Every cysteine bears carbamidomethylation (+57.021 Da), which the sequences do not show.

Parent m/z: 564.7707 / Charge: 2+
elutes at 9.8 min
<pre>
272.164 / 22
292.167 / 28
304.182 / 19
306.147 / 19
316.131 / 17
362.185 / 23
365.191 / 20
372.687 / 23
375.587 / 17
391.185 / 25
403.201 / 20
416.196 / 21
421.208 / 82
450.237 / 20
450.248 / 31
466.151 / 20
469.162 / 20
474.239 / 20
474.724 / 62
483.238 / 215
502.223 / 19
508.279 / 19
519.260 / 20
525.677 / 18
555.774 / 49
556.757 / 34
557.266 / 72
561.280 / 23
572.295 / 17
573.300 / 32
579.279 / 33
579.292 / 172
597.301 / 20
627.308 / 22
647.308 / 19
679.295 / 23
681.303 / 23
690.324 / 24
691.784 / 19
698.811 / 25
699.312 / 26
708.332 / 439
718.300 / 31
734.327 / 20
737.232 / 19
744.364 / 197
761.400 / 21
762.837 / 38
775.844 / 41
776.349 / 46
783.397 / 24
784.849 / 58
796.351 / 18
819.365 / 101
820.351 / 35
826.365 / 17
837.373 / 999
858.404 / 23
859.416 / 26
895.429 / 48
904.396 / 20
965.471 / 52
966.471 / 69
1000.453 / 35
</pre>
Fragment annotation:
y_3 +FQR 450.25
y_4 +E 579.29
y_5 +E 708.33
y_6 +E 837.37
y_7 +K 965.47
y_7^2 483.24
b_2 +YK 292.17
b_3 +E 421.21
b_5 +EE 679.30
b_6 +F 826.37
y_4-H2O 561.28
y_5-H2O 690.32
y_6-H2O 819.37
y_6-NH3 820.35
y_7-H2O^2 474.24
y_7-NH3^2 474.72
b_3-H2O 403.20
precursor-H2O^2 555.77
Assignment: YKEEEFQR - 0.99
Modifications: none
Matched intensity: 63%
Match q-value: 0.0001
Stretches of unproven order: Q7-R8

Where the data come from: The sample under study is from Adineta vaga. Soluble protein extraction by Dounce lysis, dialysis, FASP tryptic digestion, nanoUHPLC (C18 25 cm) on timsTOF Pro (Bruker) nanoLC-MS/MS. The sample: material: whole animal soluble protein extract. For digestion, trypsin was used. Which instrument? timsTOF Pro.